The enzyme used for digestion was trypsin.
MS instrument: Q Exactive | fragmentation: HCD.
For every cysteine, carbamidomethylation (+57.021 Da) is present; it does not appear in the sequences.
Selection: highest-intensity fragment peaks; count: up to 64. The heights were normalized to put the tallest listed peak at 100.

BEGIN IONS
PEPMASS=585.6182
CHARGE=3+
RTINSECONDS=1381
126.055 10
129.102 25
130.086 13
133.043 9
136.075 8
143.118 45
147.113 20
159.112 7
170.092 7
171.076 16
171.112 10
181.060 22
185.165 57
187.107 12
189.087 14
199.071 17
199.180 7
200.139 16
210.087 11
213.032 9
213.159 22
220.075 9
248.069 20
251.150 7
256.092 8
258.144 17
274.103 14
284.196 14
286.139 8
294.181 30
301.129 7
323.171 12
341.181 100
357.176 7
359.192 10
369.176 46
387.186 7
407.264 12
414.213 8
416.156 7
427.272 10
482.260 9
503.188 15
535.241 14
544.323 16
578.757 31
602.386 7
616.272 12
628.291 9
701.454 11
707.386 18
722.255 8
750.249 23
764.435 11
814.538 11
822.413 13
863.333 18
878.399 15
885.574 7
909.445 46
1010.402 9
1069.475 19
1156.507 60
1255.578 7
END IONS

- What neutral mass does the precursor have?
  1753.833 Da [(m/z − 1.00728) × 3].

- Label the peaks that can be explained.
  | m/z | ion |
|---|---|
| 147.11 | y_1 |
| 294.18 | y_2 |
| 407.26 | y_3 |
| 544.32 | y_4 |
| 707.39 | y_5 |
| 822.41 | y_6 |
| 909.45 | y_7 |
| 1069.48 | y_8 |
| 535.24 | y_8^2 |
| 1156.51 | y_9 |
| 578.76 | y_9^2 |
| 1255.58 | y_10 |
| 628.29 | y_10^2 |
| 274.10 | b_3 |
| 387.19 | b_4 |
| 129.10 | y_1-H2O |
| 130.09 | y_1-NH3 |
| 199.07 | b_2-H2O |
| 256.09 | b_3-H2O |
| 369.18 | b_4-H2O |
| 482.26 | b_5-H2O |
| 189.09 | a_2 |
| 359.19 | a_4 |
| 258.14 | int. SGI |
| 284.20 | int. GIL |
| 414.21 | int. YHI |
| 416.16 | int. DYH |
| 503.19 | int. SDYH |
| 133.04 | immonium C(cam) |
| 136.08 | immonium Y |

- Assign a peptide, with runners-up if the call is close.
  ESGILVSCSDYHIFK, probability 99%